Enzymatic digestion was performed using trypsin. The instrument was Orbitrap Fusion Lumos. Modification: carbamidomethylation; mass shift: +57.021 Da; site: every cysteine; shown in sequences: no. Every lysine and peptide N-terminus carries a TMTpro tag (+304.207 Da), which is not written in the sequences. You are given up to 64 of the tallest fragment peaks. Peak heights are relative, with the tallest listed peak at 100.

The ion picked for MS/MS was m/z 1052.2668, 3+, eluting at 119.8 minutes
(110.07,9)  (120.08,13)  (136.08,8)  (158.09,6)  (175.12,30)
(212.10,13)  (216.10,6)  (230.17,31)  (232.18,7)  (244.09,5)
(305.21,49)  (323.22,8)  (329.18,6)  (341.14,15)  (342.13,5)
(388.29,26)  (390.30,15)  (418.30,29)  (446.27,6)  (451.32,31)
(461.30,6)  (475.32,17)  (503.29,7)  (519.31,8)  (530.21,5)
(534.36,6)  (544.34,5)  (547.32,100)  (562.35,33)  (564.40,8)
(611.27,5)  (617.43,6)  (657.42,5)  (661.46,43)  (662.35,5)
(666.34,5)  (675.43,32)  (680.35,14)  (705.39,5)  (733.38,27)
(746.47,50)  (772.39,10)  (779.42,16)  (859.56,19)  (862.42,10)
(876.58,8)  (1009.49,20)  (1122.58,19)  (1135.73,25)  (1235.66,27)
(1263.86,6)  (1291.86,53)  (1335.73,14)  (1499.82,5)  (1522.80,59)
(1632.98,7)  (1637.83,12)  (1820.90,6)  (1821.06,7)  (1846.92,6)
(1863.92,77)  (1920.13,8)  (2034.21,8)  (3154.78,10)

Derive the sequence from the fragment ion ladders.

The precursor is at m/z 1052.2668, its charge is 3+, and its neutral mass is 3153.779 Da.

The y-ion series, read from the C-terminus, with a start of 19.018 (water plus a proton):
y1 175.12: +156.10 = R
y(n) 446.27: +271.15 = a gap that this step does not resolve
y(n) 547.32: +101.05 = T
y(n) 662.35: +115.03 = D
y(n) 733.38: +71.03 = A
y(n) 862.42: +129.04 = E
y(n) 1009.49: +147.07 = F
y(n) 1122.58: +113.09 = L/I
y(n) 1235.66: +113.08 = L/I
y(n) 1522.80: +287.14 = tentatively M + R, or T + W, order unknown
y(n) 1637.83: +115.03 = D
y(n) 1863.92: +226.09 = tentatively E + P, order unknown
MH+ - last y ion: 1290.87 = a gap that this step does not resolve

b series, read from the N-terminus, beginning at a proton (1.007):
b1 418.30: +417.29 = L/I with the terminal +304.21
b2 475.32: +57.02 = G
b3 562.35: +87.03 = S
b4 675.43: +113.08 = L/I
b5 746.47: +71.04 = A
b6 859.56: +113.09 = L/I
b7 1291.86: +432.30 = K(+304.21)
b(n) 1632.98: +341.12 = a gap that this step does not resolve
b(n) 1821.06: +188.08 = tentatively G + M, or S + T, order unknown
b(n) 1920.13: +99.07 = V

Reading, N- to C-terminus: LGSLALK<226.09>D<188.08>VLLFEADT<271.15>R (unresolved stretches are given as masses). Any L could be I.

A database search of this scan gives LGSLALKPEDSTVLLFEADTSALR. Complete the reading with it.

The gap of 226.09 is PE, calculated 226.095.
The gap of 188.08 is ST, calculated 188.080.
The gap of 271.15 is SAL, calculated 271.153.
The peptide's calculated mass is 3153.778 Da.

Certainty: 0.99
Annotated peaks: y5 547.32; y17 1863.92; y14 1522.80; b7 1291.86; b5 746.47; whole tag 305.21; b3 562.35; b4 675.43; y1 175.12; b1 418.30; y7 733.38; y11 1235.66; y9 1009.49; b6 859.56; y10 1122.58; b2 475.32; a1 390.30; Imm-F 120.08; y15 1637.83; y8 862.42; prec 3154.78; b13 1920.13; b10 1632.98; b12 1821.06; a7 1263.86; y4 446.27; y1-NH3 158.09; int(GSLA) 329.18; a3 534.36; int(ALK) 617.43; int(PEDST) 530.21; y6 662.35; int(PED) 342.13; b4-H2O 657.42; b3-H2O 544.34